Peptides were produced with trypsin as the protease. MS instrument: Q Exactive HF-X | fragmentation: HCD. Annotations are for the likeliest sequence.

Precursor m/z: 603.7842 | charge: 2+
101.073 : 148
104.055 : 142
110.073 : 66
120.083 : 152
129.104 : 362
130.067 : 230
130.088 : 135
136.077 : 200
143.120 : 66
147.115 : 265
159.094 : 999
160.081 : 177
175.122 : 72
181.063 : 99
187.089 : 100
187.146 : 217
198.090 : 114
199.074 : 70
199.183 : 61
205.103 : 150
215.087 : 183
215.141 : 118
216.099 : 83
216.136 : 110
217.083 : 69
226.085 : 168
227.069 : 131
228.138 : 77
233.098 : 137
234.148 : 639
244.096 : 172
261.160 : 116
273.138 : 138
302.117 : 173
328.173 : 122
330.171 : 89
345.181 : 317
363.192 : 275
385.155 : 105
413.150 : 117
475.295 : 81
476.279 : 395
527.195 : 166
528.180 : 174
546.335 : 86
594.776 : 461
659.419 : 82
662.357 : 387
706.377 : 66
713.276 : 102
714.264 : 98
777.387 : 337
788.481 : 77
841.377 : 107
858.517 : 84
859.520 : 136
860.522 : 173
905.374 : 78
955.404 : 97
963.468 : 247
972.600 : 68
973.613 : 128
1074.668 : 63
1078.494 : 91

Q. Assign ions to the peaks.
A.
| m/z | ion |
|---|---|
| 147.12 | y1 |
| 234.15 | y2 |
| 363.19 | y3 |
| 476.28 | y4 |
| 662.36 | y5 |
| 777.39 | y6 |
| 963.47 | y7 |
| 1078.49 | y8 |
| 244.10 | b2 |
| 129.10 | y1-H2O |
| 130.09 | y1-NH3 |
| 216.14 | y2-H2O |
| 345.18 | y3-H2O |
| 226.09 | b2-H2O |
| 227.07 | b2-NH3 |
| 413.15 | b3-NH3 |
| 527.20 | b4-H2O |
| 528.18 | b4-NH3 |
| 713.28 | b5-H2O |
| 714.26 | b5-NH3 |
| 955.40 | b7-H2O |
| 101.07 | a1 |
| 216.10 | a2 |
| 594.78 | parent-H2O^2 |
| 199.07 | internal-ES-H2O |
| 217.08 | internal-ES |
| 302.12 | internal-DW |
| 330.17 | internal-LES |
| 159.09 | immonium W |

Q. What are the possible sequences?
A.
- QDWDWLESK - 99%
Probable co-eluting peptide: MTLAQLATLNK [z=2] - b2 233.10, y2 261.16, y4 475.30, y5 546.34, y6 659.42, y8 858.52